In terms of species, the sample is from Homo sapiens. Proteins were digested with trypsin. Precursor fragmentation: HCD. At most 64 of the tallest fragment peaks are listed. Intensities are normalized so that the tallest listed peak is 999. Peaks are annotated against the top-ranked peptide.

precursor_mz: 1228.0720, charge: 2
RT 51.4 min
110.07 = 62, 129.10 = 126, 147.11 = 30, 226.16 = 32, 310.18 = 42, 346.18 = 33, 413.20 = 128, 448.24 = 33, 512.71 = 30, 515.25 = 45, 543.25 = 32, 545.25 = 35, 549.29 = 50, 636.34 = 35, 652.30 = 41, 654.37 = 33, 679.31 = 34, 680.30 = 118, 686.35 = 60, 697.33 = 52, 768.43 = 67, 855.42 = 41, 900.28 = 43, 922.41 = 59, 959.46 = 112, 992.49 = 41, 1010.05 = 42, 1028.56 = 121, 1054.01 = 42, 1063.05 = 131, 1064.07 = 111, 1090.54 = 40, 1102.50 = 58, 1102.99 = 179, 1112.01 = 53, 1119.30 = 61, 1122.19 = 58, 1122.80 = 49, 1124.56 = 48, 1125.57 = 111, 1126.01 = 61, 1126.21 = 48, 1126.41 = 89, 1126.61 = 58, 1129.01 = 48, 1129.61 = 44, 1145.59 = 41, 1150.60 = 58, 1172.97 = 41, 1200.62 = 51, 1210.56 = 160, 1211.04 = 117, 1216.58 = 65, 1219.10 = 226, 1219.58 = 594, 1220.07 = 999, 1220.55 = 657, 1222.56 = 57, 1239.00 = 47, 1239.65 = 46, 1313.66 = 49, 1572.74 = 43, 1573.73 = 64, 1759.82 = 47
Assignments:
110.07: immonium H
129.10: y(1)-H2O
147.11: y(1)
413.20: b(3)
448.24: y(4)
543.25: b(4)-NH3
549.29: y(5)
679.31: b(5)-H2O
680.30: b(5)-NH3
686.35: y(6)
697.33: b(5)
922.41: b(7)-H2O
959.46: y(9)
1054.01: b(18) 2+
1102.50: b(19)-H2O 2+
1102.99: b(19)-NH3 2+
1124.56: b(9)
1216.58: y(11)
1219.58: parent-NH3 2+
1222.56: b(10)-NH3
1572.74: y(15)
Proposed sequence: QFHFHWGAIDAWGSEHTVDSK
ID confidence: 99%
Precursor error: +6.2 ppm
Explained intensity: 32%
Protein's organism: Homo sapiens
Order not shown by the fragments: Q1-H3, F4-H5, G7-I9, A11-W12, G13-E15, D19-S20